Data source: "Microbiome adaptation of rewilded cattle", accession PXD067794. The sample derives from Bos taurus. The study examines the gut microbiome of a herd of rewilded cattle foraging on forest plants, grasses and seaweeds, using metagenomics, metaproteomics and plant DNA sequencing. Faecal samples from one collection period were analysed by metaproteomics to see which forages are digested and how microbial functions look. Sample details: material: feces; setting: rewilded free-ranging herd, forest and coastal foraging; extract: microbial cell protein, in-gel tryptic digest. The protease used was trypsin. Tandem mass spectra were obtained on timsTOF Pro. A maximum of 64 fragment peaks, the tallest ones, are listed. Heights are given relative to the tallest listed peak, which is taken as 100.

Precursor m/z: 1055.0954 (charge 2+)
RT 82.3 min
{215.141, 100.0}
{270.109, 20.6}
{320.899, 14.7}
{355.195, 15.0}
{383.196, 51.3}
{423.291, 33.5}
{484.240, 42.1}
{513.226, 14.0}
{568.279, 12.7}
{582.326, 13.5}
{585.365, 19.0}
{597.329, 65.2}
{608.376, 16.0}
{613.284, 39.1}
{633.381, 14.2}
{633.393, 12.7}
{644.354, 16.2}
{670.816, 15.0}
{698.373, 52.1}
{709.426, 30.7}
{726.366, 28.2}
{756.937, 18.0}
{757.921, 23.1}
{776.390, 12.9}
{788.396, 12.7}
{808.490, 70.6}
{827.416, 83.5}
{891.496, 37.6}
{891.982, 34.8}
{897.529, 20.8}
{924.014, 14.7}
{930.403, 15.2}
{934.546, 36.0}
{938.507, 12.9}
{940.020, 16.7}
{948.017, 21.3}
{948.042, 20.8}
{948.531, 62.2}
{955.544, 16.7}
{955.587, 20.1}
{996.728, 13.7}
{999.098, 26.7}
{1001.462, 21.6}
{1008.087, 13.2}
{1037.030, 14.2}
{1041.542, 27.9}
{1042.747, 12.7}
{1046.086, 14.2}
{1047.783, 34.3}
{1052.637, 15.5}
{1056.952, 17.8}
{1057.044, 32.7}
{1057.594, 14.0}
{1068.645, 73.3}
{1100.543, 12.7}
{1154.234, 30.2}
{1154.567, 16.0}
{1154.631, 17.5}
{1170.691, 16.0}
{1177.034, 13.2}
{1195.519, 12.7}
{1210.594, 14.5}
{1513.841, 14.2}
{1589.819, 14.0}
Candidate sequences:
  LLPVGQTVFITIETPDGIPV	very strong
Modified residues: none
Elemental formula: C99H161N21O29
Intensity explained: 41%
Cleavages seen: 10 of 19
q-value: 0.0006
Observed mass: 2108.176 Da
Specificity: one end was not made by the enzyme
Interpreted peaks:
215.141,y2
270.109,int. PDG
383.196,int. PDGI
423.291,b4
582.326,int. PVGQTV
597.329,y6
608.376,b6
698.373,y7
709.426,b7
808.490,b8
827.416,y8
955.544,b9
1041.542,y10
1046.086,prec-18^2+
1068.645,b10
1154.631,y11